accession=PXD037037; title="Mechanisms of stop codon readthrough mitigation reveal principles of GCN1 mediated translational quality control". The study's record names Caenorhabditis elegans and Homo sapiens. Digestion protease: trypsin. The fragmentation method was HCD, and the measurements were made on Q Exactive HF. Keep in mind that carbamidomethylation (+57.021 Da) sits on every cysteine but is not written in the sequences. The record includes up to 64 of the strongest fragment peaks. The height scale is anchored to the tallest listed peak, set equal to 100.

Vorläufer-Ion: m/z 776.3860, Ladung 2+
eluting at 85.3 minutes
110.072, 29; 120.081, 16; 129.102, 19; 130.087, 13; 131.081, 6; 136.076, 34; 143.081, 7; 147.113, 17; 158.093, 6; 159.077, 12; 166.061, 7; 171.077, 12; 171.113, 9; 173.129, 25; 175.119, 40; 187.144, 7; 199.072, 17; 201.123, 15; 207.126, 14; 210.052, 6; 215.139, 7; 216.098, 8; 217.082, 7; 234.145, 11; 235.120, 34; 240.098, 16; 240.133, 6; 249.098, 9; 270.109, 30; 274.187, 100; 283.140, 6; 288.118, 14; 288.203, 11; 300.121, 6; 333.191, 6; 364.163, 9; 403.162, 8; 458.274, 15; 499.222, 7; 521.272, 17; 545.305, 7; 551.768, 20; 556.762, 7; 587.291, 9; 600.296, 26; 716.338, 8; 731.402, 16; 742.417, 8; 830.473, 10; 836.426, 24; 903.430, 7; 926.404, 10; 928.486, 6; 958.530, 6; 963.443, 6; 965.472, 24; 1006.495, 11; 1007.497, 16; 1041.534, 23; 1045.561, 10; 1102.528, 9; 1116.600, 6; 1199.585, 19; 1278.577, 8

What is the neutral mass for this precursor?
1550.757 Da; that is (m/z − 1.00728) times 2.

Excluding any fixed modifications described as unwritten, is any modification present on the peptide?
Yes. To be listed: cyclisation to pyroglutamate on the N-terminus.

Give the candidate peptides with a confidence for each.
{"(pyro)-QQIPHEYQGVDVR": "99%"}

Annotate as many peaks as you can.
110.07 imm(H); 136.08 imm(Y); 158.09 y1-17; 175.12 y1; 207.13 internal-PH-28; 235.12 internal-PH; 240.10 b2; 274.19 y2; 364.16 internal-PHE; 545.31 y5; 551.77 y9^2+; 587.29 b5; 600.30 y10^2+; 716.34 b6; 836.43 y7; 965.47 y8; 1102.53 y9; 1199.59 y10; 1278.58 b11